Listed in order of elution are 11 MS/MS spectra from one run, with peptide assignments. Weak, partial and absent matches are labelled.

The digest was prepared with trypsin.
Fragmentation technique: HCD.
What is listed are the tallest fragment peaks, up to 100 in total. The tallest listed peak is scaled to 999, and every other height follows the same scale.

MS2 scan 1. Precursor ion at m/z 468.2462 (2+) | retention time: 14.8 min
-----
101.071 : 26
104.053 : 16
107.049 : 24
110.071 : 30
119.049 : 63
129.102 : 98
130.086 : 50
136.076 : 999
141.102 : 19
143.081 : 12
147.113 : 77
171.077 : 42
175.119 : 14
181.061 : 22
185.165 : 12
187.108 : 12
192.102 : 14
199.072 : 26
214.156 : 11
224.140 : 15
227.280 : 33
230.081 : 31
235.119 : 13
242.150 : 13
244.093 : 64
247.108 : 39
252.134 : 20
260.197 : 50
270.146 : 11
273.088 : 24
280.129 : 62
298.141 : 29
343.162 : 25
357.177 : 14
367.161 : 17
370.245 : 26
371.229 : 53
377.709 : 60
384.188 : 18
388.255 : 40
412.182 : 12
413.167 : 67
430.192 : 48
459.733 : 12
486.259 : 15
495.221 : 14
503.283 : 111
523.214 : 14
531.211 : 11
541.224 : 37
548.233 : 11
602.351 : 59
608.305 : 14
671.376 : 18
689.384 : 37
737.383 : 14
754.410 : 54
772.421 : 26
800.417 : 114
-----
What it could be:
- YT[-18.0106]SVDQLK	fairly confident
Annotated peaks: 101.07 -> immonium Q; 129.10 -> y1-18; 130.09 -> y1-17; 136.08 -> immonium Y; 143.08 -> int T[-18.0106]S-28; 147.11 -> y1; 171.08 -> int T[-18.0106]S; 187.11 -> int SV; 214.16 -> int QL-28; 242.15 -> int QL; 244.09 -> int DQ; 247.11 -> b2; 252.13 -> int T[-18.0106]SV-18; 260.20 -> y2; 270.15 -> int T[-18.0106]SV; 343.16 -> int VDQ; 357.18 -> int DQL; 370.25 -> y3-18; 371.23 -> y3-17; 377.71 -> y7-18^2; 388.26 -> y3; 430.19 -> int SVDQ; 459.73 -> prec-17^2; 486.26 -> y4-17; 503.28 -> y4; 548.23 -> b5; 602.35 -> y5; 671.38 -> y6-18; 689.38 -> y6; 754.41 -> y7-18; 772.42 -> y7

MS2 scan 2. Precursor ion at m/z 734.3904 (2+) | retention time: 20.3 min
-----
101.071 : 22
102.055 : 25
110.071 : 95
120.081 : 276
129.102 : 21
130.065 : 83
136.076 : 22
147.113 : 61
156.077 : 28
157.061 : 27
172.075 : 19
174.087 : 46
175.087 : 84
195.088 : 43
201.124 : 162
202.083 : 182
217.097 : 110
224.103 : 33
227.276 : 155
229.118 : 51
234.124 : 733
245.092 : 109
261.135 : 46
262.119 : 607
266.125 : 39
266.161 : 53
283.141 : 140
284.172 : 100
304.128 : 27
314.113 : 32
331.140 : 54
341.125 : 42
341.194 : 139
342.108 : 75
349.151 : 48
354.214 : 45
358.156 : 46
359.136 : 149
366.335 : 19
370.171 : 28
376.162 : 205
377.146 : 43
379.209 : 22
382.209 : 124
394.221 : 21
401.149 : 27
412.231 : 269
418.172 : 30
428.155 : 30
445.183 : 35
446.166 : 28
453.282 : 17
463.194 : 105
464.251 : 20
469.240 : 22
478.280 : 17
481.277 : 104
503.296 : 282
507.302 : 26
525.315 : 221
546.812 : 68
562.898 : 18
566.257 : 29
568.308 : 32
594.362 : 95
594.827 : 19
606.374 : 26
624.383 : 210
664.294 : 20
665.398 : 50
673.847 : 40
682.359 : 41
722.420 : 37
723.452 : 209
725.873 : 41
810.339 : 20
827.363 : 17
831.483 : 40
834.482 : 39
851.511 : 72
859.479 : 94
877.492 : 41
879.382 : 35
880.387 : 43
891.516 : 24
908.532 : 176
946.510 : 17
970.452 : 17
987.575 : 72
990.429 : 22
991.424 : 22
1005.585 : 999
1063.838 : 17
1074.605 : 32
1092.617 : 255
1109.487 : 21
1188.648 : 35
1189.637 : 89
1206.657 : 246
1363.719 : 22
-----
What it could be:
- NFNSPGQVVIAGHK	confident
Annotated peaks: 101.07 -> immonium Q; 110.07 -> immonium H; 120.08 -> immonium F; 129.10 -> y1-18; 147.11 -> y1; 174.09 -> int NS-28; 195.09 -> int GH; 202.08 -> int NS; 234.12 -> a2; 245.09 -> b2-17; 262.12 -> b2; 266.13 -> int AGH; 266.16 -> y2-18; 283.14 -> int PGQ; 284.17 -> y2; 331.14 -> int FNS-18; 341.19 -> y3; 349.15 -> int FNS; 359.14 -> b3-17; 370.17 -> int SPGQ; 376.16 -> b3; 379.21 -> int IAGH; 382.21 -> int PGQV; 394.22 -> y4-18; 412.23 -> y4; 445.18 -> b4-18; 446.17 -> b4-17; 463.19 -> b4; 481.28 -> int PGQVV; 503.30 -> y10^2; 525.32 -> y5; 546.81 -> y11^2; 594.36 -> int PGQVVI; 594.83 -> y12-18^2; 624.38 -> y6; 723.45 -> y7; 725.87 -> prec-17^2; 827.36 -> b8-17; 834.48 -> y8-17; 851.51 -> y8; 908.53 -> y9; 1005.59 -> y10; 1074.61 -> y11-18; 1092.62 -> y11; 1188.65 -> y12-18; 1189.64 -> y12-17; 1206.66 -> y12

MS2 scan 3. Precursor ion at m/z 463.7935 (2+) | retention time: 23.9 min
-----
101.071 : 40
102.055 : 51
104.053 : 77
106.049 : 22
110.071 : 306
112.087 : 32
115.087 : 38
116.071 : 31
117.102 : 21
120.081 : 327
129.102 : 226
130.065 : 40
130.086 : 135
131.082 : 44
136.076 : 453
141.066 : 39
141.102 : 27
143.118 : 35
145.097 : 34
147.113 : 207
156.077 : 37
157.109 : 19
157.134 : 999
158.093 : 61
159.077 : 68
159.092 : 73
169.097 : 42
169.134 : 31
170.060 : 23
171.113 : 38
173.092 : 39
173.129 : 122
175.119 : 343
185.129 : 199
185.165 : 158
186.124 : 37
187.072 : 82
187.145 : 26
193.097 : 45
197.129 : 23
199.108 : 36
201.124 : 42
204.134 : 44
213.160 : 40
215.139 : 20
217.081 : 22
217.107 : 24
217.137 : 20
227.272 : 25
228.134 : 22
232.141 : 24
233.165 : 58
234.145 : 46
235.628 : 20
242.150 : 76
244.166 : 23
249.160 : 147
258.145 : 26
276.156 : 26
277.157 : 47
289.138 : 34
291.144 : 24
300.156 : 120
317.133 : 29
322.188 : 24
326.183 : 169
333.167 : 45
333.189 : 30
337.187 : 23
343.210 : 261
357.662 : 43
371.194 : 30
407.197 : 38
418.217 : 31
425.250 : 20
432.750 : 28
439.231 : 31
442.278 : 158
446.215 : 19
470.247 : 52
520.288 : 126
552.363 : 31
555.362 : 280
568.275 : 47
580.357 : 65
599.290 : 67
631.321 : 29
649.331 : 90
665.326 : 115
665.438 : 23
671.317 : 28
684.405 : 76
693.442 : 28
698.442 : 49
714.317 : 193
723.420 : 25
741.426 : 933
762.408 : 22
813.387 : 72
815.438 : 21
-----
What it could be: not identified

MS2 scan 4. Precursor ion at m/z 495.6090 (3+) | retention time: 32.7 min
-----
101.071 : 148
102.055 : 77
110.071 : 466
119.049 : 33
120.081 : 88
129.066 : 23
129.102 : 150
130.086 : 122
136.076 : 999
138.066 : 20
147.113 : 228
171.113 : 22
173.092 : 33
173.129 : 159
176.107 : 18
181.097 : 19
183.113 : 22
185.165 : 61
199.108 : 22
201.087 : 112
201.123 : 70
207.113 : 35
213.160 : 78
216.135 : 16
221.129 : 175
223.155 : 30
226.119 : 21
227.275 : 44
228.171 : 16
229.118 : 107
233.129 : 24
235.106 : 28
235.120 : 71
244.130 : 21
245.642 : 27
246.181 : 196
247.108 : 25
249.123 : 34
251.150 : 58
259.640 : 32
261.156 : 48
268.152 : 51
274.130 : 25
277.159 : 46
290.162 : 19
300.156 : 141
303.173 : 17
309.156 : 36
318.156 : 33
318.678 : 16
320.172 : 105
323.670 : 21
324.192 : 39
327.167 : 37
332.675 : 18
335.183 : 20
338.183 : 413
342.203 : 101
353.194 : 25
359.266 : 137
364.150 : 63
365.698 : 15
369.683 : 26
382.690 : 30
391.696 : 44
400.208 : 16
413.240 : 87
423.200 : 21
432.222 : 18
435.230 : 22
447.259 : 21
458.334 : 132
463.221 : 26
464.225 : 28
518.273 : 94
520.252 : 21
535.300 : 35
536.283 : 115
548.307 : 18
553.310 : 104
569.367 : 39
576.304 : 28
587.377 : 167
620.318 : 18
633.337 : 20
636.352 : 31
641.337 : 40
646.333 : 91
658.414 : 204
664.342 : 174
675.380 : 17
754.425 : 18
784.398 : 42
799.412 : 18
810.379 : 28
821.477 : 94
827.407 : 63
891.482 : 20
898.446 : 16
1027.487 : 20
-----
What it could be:
- SLHPTQYAEVLVK	confident
Annotated peaks: 101.07 -> immonium Q; 102.06 -> immonium E; 110.07 -> immonium H; 129.10 -> y1-18; 130.09 -> y1-17; 136.08 -> immonium Y; 147.11 -> y1; 171.11 -> int PT-28; 173.09 -> int AE-28; 173.13 -> a2; 181.10 -> int PT-18; 183.11 -> b2-18; 185.17 -> int VL-28; 199.11 -> int PT; 201.09 -> int AE; 201.12 -> b2; 207.11 -> int YA-28; 213.16 -> int VL; 223.16 -> int LH-28; 228.17 -> y2-18; 229.12 -> int EV; 235.11 -> int YA; 235.12 -> int HP; 246.18 -> y2; 251.15 -> int LH; 259.64 -> b5-18^2; 300.16 -> int AEV; 309.16 -> int PTQ-18; 320.17 -> b3-18; 323.67 -> b6-18^2; 324.19 -> int EVL-18; 327.17 -> int PTQ; 332.68 -> b6^2; 338.18 -> b3; 342.20 -> int EVL; 359.27 -> y3; 364.15 -> int YAE; 413.24 -> int AEVL; 458.33 -> y4; 463.22 -> int YAEV; 464.23 -> int HPTQ; 518.27 -> b5-18; 536.28 -> b5; 569.37 -> y5-18; 587.38 -> y5; 620.32 -> b11^2; 646.33 -> b6-18; 658.41 -> y6; 664.34 -> b6; 799.41 -> a7; 810.38 -> b7-17; 821.48 -> y7; 827.41 -> b7; 898.45 -> b8; 1027.49 -> b9

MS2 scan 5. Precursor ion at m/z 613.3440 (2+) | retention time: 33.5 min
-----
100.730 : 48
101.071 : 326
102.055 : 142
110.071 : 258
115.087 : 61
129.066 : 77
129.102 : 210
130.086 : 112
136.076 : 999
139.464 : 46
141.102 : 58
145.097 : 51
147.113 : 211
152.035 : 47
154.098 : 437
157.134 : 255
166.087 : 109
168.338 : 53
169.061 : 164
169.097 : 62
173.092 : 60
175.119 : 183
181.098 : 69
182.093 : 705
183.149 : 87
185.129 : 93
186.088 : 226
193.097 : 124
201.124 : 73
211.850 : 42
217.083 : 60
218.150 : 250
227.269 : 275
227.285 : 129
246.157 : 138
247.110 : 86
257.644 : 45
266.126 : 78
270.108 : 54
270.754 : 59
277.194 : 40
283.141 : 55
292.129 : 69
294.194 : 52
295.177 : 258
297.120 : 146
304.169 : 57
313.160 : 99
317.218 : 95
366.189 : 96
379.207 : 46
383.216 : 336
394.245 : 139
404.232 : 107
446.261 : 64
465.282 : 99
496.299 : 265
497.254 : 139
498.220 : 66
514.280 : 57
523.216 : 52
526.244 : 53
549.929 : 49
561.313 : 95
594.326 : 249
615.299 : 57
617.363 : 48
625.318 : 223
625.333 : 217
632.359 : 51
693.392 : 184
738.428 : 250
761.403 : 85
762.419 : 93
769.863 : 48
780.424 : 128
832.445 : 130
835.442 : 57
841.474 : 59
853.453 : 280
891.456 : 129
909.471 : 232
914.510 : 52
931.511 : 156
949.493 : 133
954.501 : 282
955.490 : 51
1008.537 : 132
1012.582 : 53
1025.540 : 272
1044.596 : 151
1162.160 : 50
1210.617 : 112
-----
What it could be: none found

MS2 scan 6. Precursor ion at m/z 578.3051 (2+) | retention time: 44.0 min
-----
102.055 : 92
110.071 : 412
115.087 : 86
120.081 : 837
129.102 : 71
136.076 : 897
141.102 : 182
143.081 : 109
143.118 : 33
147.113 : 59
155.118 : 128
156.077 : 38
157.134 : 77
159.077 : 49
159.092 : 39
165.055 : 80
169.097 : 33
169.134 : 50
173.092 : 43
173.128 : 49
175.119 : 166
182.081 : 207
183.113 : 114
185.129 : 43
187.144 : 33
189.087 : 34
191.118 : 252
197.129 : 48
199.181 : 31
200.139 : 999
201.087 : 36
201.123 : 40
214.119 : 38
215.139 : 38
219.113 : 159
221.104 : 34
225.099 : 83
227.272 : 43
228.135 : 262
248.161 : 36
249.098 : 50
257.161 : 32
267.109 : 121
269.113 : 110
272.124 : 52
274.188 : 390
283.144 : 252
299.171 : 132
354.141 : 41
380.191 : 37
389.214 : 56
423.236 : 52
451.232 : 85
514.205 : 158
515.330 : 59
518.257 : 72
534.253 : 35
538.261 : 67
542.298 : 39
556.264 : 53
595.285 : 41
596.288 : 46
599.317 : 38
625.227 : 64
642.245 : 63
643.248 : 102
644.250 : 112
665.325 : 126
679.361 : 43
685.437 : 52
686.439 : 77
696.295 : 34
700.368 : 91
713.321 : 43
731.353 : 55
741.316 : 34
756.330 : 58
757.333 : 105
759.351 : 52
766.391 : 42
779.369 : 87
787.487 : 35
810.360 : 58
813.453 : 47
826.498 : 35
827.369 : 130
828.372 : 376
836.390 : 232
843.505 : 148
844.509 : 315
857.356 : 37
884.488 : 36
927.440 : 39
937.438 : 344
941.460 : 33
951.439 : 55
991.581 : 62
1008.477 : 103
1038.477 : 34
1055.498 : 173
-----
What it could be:
- AAEAITGFFTK	fairly confident
Annotated peaks: 102.06 -> immonium E; 115.09 -> a2; 120.08 -> immonium F; 129.10 -> y1-18; 143.08 -> b2; 147.11 -> y1; 248.16 -> y2; 272.12 -> b3; 542.30 -> y4; 599.32 -> y5; 700.37 -> y6; 813.45 -> y7; 884.49 -> y8

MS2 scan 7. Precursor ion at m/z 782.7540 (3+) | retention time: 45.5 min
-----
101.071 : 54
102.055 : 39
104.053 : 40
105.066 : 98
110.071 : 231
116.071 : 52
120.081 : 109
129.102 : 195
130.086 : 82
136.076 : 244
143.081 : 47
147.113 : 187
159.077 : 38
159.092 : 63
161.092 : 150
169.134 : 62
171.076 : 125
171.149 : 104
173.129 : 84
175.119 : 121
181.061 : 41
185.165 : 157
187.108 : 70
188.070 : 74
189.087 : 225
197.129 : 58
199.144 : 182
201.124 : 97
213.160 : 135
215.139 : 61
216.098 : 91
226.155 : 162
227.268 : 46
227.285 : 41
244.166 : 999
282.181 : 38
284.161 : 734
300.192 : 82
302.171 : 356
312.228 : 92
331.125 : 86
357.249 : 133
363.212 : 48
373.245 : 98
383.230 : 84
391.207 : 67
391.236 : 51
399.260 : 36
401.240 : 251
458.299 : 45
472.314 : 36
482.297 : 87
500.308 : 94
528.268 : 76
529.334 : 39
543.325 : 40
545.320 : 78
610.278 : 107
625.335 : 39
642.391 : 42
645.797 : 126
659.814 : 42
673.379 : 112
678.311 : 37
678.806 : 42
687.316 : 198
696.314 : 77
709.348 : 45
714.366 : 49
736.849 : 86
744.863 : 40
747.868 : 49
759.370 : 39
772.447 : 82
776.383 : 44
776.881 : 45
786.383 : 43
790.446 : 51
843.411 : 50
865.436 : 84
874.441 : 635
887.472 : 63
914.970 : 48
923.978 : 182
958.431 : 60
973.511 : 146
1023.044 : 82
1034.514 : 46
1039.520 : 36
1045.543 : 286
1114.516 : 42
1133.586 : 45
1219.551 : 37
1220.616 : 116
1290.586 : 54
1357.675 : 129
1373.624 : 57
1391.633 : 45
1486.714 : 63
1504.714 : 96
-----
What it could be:
- TSLVVVPVGHHSVEDFNATLPK	confident
Annotated peaks: 102.06 -> immonium E; 110.07 -> immonium H; 120.08 -> immonium F; 129.10 -> y1-18; 130.09 -> y1-17; 147.11 -> y1; 161.09 -> a2; 169.13 -> int VP-28; 171.08 -> b2-18; 171.15 -> int VV-28; 173.13 -> int SL-28; 185.17 -> int LV-28; 187.11 -> int SV; 189.09 -> b2; 197.13 -> int VP; 199.14 -> int VV; 201.12 -> int SL; 213.16 -> int LV; 215.14 -> int TL; 226.16 -> y2-18; 244.17 -> y2; 282.18 -> int SLV-18; 284.16 -> b3-18; 300.19 -> int SLV; 302.17 -> b3; 312.23 -> int LVV; 357.25 -> y3; 373.25 -> a4; 383.23 -> b4-18; 391.21 -> int PVGH; 399.26 -> int SLVV; 401.24 -> b4; 458.30 -> y4; 472.31 -> a5; 482.30 -> b5-18; 500.31 -> b5; 528.27 -> int PVGHH; 529.33 -> y5; 747.87 -> y13^2; 776.38 -> y14^2; 776.88 -> y14^2+i; 790.45 -> y7; 865.44 -> y16-18^2; 874.44 -> y16^2; 914.97 -> y17-18^2; 923.98 -> y17^2; 973.51 -> y18^2; 1023.04 -> y19^2; 1034.51 -> y9; 1133.59 -> y10; 1220.62 -> y11; 1357.68 -> y12

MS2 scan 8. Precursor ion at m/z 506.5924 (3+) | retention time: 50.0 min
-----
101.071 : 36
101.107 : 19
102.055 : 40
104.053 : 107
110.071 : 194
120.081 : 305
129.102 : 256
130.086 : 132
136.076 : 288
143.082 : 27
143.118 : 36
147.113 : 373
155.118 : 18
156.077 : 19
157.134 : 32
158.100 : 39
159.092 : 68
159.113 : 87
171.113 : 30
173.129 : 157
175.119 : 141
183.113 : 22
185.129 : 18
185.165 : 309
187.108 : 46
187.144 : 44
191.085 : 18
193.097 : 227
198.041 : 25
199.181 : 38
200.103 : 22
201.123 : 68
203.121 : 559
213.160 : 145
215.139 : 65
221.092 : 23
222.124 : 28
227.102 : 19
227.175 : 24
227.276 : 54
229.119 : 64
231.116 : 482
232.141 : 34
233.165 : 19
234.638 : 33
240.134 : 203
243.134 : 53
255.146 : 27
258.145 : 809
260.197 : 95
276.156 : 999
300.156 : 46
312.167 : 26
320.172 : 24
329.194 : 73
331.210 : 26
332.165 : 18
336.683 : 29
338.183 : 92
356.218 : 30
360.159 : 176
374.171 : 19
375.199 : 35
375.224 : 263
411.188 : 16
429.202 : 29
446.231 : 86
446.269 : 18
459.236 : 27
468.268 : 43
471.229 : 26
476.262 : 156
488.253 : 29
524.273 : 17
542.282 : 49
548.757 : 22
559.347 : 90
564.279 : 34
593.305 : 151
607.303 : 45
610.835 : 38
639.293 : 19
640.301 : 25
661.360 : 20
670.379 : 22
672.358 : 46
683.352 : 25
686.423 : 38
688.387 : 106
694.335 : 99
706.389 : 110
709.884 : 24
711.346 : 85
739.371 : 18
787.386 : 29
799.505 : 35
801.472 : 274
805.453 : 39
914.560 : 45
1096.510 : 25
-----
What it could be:
- SLHPEFISMFGPR	confident
Annotated peaks: 102.06 -> immonium E; 104.05 -> immonium M; 110.07 -> immonium H; 120.08 -> immonium F; 173.13 -> a2; 175.12 -> y1; 183.11 -> b2-18; 201.12 -> b2; 255.15 -> y2-17; 312.17 -> y3-17; 320.17 -> b3-18; 329.19 -> y3; 338.18 -> b3; 459.24 -> y4-17; 476.26 -> y4; 564.28 -> b5; 607.30 -> y5; 683.35 -> a6; 694.34 -> y6; 711.35 -> b6

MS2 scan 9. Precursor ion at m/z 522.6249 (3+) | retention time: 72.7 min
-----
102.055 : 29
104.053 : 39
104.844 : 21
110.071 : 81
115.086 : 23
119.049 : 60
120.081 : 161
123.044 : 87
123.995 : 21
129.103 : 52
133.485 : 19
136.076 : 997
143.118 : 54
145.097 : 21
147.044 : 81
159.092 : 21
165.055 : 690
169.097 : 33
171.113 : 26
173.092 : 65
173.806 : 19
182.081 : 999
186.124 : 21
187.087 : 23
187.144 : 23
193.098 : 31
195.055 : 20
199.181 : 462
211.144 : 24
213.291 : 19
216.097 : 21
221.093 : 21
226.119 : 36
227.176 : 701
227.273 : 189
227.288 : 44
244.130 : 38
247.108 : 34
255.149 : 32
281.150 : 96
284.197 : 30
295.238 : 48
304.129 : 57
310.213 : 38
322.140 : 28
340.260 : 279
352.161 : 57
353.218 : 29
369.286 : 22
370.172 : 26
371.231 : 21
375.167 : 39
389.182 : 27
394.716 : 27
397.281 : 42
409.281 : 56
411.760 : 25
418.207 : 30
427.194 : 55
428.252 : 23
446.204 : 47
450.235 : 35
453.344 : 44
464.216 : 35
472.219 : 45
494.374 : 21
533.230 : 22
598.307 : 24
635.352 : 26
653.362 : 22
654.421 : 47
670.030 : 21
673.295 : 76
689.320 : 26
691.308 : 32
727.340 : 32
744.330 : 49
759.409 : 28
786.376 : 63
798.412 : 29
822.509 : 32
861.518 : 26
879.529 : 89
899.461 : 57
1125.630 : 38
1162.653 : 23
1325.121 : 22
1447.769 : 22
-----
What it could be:
- LLILGSGPAGYTAAVY	confident
Annotated peaks: 136.08 -> immonium Y; 143.12 -> int LG-28; 145.10 -> int TA-28; 169.10 -> int PA; 171.11 -> int LG; 173.09 -> int TA; 182.08 -> y1; 193.10 -> int GY-28; 199.18 -> a2; 221.09 -> int GY; 226.12 -> int GPA; 227.18 -> b2; 244.13 -> int TAA; 281.15 -> y2; 284.20 -> int ILG; 304.13 -> int GYT-18; 322.14 -> int GYT; 340.26 -> b3; 371.23 -> int ILGS; 389.18 -> int PAGY; 397.28 -> int LILG; 453.34 -> b4; 654.42 -> b7; 822.51 -> b9; 861.52 -> b10-18; 879.53 -> b10; 1125.63 -> b12-18

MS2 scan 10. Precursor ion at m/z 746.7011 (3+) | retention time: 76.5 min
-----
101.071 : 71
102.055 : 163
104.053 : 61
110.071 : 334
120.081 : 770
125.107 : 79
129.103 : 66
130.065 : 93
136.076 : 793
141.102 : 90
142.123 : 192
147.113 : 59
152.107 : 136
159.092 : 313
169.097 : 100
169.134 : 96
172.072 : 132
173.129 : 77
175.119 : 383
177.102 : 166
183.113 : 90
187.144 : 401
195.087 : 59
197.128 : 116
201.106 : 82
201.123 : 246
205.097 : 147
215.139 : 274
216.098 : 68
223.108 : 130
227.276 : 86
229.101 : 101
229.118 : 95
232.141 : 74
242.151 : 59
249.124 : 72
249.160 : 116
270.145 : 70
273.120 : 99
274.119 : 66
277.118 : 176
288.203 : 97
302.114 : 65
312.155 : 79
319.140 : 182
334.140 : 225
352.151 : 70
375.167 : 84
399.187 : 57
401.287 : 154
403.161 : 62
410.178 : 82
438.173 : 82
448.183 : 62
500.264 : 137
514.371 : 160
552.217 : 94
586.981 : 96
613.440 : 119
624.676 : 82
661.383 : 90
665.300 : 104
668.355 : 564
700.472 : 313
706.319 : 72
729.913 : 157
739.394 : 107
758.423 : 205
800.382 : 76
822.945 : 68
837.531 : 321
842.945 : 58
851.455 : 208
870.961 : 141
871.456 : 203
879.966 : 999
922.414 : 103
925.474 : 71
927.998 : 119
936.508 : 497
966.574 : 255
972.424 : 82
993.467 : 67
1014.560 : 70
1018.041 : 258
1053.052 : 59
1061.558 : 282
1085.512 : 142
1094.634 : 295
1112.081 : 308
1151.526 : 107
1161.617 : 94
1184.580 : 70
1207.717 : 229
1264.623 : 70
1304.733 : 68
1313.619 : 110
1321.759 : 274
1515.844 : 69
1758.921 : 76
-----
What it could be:
- FGVDHMLDGLVEWAPAPMPR	confident
Annotated peaks: 102.06 -> immonium E; 104.05 -> immonium M; 110.07 -> immonium H; 120.08 -> immonium F; 159.09 -> immonium W; 175.12 -> y1; 177.10 -> a2; 205.10 -> b2; 500.26 -> y4; 668.36 -> y6; 739.39 -> y7; 800.38 -> b7; 925.47 -> y8; 972.42 -> b9; 1085.51 -> b10; 1184.58 -> b11; 1313.62 -> b12

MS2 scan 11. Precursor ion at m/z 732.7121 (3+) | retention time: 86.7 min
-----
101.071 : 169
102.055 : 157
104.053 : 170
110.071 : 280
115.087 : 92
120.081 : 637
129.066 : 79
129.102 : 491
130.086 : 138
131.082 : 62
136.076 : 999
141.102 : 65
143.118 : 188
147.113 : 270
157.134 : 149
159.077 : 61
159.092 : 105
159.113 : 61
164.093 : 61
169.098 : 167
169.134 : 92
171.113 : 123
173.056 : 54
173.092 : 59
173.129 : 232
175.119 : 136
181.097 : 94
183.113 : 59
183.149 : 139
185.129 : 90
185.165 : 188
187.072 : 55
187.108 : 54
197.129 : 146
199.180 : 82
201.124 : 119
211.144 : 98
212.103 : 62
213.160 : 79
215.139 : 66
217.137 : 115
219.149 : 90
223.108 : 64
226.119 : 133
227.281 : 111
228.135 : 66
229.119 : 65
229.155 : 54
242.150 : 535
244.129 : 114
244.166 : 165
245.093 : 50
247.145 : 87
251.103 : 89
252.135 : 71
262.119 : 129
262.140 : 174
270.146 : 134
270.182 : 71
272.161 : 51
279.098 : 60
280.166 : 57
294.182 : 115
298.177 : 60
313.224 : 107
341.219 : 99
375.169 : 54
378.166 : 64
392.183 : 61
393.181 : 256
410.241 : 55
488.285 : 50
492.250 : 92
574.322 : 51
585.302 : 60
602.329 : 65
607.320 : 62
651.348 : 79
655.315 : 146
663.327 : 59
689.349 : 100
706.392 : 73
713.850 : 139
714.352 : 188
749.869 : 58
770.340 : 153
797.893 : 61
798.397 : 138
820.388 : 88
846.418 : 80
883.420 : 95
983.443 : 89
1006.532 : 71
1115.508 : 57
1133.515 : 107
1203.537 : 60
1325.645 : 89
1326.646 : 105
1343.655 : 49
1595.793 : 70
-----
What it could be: unidentified